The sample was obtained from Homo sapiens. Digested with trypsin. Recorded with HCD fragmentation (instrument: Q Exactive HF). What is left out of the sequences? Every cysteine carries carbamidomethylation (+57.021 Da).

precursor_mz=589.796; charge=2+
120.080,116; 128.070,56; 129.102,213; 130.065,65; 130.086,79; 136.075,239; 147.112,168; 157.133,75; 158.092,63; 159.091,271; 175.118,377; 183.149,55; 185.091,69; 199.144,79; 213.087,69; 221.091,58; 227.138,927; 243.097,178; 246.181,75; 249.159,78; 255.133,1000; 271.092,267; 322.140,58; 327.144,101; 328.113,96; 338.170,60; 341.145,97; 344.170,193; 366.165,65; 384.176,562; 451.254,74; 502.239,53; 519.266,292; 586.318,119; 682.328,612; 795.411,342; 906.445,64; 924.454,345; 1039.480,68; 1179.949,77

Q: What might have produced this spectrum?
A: (+26)-LDELYGTWR (0.85)

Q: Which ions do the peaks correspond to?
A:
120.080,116 [unknown]; 128.070,56 [unknown]; 129.102,213 [unknown]; 130.065,65 [unknown]; 130.086,79 [unknown]; 136.075,239 [Y immonium]; 147.112,168 [unknown]; 157.133,75 [unknown]; 158.092,63 [y1-NH3]; 159.091,271 [W immonium]; 175.118,377 [y1]; 183.149,55 [unknown]; 185.091,69 [unknown]; 199.144,79 [unknown]; 213.087,69 [unknown]; 221.091,58 [internal YG]; 227.138,927 [a2]; 243.097,178 [unknown]; 246.181,75 [unknown]; 249.159,78 [unknown]; 255.133,1000 [b2]; 271.092,267 [unknown]; 322.140,58 [internal YGT]; 327.144,101 [unknown]; 328.113,96 [unknown]; 338.170,60 [unknown]; 341.145,97 [unknown]; 344.170,193 [y2-NH3]; 366.165,65 [b3-H2O]; 384.176,562 [b3]; 451.254,74 [unknown]; 502.239,53 [y4-NH3]; 519.266,292 [y4]; 586.318,119 [unknown]; 682.328,612 [y5]; 795.411,342 [y6]; 906.445,64 [y7-H2O]; 924.454,345 [y7]; 1039.480,68 [y8]; 1179.949,77 [unknown]